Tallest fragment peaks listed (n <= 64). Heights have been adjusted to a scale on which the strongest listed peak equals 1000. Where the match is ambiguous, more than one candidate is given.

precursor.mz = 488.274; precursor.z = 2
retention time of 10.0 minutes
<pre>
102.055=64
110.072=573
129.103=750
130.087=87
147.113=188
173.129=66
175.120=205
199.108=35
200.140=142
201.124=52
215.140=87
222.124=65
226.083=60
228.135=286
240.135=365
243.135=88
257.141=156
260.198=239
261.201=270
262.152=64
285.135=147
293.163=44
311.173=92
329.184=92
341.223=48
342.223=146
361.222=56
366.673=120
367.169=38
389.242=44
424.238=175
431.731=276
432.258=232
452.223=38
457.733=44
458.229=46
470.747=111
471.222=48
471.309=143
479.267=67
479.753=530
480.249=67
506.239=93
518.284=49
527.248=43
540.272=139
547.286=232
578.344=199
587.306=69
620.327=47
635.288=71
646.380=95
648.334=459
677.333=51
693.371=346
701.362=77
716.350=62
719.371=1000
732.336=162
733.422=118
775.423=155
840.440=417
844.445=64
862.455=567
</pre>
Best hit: ISEEKELK - 0.40 or ISEKELEK - 0.40 or ISEKEELK - 0.05
Assigned peaks (first sequence): y1-H2O = 129.103 | y7 = 862.455 | y7++ = 431.731 | y2 = 260.198 | y1 = 147.113 | y6 = 775.423 | y5 = 646.380 | y1-NH3 = 130.087 | b5 = 587.306 | prec-H2O++ = 479.267 | a2 = 173.129 | y7-H2O = 844.445 | immonium E = 102.055 | b6 = 716.350 | b2 = 201.124 | y3 = 389.242

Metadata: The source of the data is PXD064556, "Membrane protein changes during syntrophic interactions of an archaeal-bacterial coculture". The study's record names Nitratidesulfovibrio vulgaris str. Hildenborough and Methanococcus maripaludis S2. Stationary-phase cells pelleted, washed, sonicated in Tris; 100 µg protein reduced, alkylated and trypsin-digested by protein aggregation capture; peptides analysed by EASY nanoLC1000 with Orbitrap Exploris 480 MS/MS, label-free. Recorded for this sample: material: whole cells; medium: CCMA medium, anaerobic, 37 °C; time: stationary phase. Protease for the digest: trypsin. Acquired on Orbitrap Exploris 480 with HCD.